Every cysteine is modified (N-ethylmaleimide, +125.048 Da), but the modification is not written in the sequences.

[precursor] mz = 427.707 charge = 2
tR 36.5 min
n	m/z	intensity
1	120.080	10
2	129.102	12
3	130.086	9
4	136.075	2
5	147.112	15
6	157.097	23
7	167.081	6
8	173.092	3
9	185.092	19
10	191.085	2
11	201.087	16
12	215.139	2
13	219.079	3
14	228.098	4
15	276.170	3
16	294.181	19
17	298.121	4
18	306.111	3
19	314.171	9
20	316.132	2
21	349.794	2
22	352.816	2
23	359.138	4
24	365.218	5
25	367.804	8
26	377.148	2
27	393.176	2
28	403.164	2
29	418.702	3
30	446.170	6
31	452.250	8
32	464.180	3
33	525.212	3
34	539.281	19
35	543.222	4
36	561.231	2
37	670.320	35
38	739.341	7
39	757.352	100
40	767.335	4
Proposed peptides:
* PSMSSAFK [almost certain, 99%]
Modified residues: none
Calculated mass: 853.4004 Da
Share of listed intensity explained: 82%
Bond coverage: 7 of 7
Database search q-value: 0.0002
Observed mass: 853.399 Da
Stretches of unproven order: none
Assigned peaks:
imm(F) 120.080
y1-H2O 129.102
y1-NH3 130.086
y1 147.112
a2 157.097
b2-H2O 167.081
b2 185.092
int SM-CO 191.085
int SM 219.079
y2-H2O 276.170
y2 294.181
b3-H2O 298.121
int SMS 306.111
b3 316.132
y3 365.218
int MSSA 377.148
int SSAF 393.176
b4 403.164
prec-H2O^2+ 418.702
y4 452.250
y5 539.281
b6-H2O 543.222
b6 561.231
y6 670.320
y7-H2O 739.341
y7 757.352

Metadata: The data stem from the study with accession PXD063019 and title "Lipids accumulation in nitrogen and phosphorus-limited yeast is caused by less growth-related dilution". Organisms in this study: Yarrowia lipolytica and Rhodotorula toruloides. Sample details: strain: IFO0880; material: cells; method: label-free data-dependent acquisition, Orbitrap Fusion Lumos. The protein sample was treated with trypsin for digestion. Precursors were fragmented using HCD.